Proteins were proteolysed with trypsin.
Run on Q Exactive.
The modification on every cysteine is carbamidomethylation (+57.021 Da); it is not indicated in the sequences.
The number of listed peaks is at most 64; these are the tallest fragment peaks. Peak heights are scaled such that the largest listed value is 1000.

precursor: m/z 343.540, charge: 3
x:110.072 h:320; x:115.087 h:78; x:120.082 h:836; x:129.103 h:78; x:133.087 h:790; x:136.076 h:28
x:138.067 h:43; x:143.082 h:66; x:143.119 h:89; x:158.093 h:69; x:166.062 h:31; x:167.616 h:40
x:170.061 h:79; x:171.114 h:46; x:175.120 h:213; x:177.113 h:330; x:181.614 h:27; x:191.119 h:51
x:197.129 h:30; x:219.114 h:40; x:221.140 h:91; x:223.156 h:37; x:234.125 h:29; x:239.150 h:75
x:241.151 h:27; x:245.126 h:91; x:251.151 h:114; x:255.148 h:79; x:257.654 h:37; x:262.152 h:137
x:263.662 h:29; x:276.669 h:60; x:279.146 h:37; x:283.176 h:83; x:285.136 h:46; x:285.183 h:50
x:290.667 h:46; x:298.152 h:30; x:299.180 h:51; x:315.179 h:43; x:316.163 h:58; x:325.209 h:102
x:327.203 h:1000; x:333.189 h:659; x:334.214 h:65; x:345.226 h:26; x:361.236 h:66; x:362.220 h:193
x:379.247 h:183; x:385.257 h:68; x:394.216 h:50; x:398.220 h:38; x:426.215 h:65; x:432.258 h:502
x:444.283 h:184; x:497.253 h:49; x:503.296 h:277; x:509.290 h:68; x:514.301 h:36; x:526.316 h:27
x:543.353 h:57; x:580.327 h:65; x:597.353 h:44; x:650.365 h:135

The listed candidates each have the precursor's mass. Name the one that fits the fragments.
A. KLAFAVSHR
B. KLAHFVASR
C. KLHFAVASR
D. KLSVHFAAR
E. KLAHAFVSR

It is C, KLHFAVASR.

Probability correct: 99%
Assigned peaks:
* 175.120 = y1
* 262.152 = y2
* 333.189 = y3
* 432.258 = y4
* 503.296 = y5
* 650.365 = y6
* 394.216 = y7^2+
* 379.247 = b3
* 526.316 = b4
* 263.662 = b4^2+
* 597.353 = b5
* 299.180 = b5^2+
* 158.093 = y1-17
* 245.126 = y2-17
* 315.179 = y3-18
* 316.163 = y3-17
* 361.236 = b3-18
* 362.220 = b3-17
* 181.614 = b3-17^2+
* 509.290 = b4-17
* 255.148 = b4-17^2+
* 580.327 = b5-17
* 290.667 = b5-17^2+
* 143.119 = int AV-28
* 171.114 = int AV
* 191.119 = int FA-28
* 219.114 = int FA
* 223.156 = int LH-28
* 251.151 = int LH
* 285.136 = int HF
* 398.220 = int LHF
* 110.072 = Imm-H
* 120.082 = Imm-F